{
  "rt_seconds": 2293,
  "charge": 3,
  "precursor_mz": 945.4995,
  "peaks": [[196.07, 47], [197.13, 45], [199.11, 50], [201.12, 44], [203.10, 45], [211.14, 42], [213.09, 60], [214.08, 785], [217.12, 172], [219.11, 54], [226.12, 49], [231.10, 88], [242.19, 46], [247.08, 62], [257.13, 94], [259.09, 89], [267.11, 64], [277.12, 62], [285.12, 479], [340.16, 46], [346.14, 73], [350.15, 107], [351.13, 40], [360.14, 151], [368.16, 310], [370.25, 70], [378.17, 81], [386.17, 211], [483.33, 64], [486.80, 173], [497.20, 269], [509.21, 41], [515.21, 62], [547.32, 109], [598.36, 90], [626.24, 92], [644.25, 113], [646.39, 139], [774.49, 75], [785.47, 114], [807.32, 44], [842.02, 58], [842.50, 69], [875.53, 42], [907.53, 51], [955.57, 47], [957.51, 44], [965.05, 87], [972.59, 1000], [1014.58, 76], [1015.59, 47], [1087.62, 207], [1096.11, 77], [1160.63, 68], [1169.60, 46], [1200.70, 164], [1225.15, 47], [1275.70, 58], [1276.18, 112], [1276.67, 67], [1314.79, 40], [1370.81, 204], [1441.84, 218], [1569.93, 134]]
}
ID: [+27.9949]-NAATEEYVDMIKAGIIDPTKVSRTAL
ID confidence: 0.90
Other contenders: nothing close
Intensity explained: 83%
Cleavages seen: 19 of 25
Source protein: Chaperonin GroEL (groEL, A0A0K2G9S5)
Location: 478-503
Taxon: Nitrospira moscoviensis
Neutral mass: 2833.477 Da
Stretches of unproven order: N1-A2, G14-I15, S22-L26
Peaks accounted for: b2-H2O 196.07, int. PT 199.11, int. TE-CO 203.10, int. DP 213.09, b2 214.08, int. TE 231.10, int. IK 242.19, int. DM 247.08, a3 257.13, int. EE 259.09, b3-H2O 267.11, b3 285.12, int. VDM 346.14, int. TEE 360.14, b4-H2O 368.16, int. IKAG 370.25, int. YVD 378.17, b4 386.17, y9++ 486.80, b5-H2O 497.20, int. YVDM 509.21, b5 515.21, y5 547.32, b6-H2O 626.24, b6 644.25, y6 646.39, y7 774.49, y15++ 785.47, b7 807.32, y16++ 842.02, y8 875.53, y17++ 907.53, y18++ 965.05, y9 972.59, y19++ 1014.58, y10 1087.62, y20++ 1096.11, y21++ 1160.63, y11 1200.70, y22++ 1225.15, y13 1370.81, y14 1441.84, y15 1569.93

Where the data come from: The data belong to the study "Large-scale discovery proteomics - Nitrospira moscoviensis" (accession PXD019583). The biological material was derived from Nitrospira moscoviensis. Sample details: strain: M-1; genome: NZ_CP011801.1; material: cells; medium: NOB mineral salts medium with nitrite; setting: membrane bioreactor, steady state; extract: membrane protein fraction (DDM solubilised). Digested with chymotrypsin. Tandem mass spectra were obtained on Q Exactive.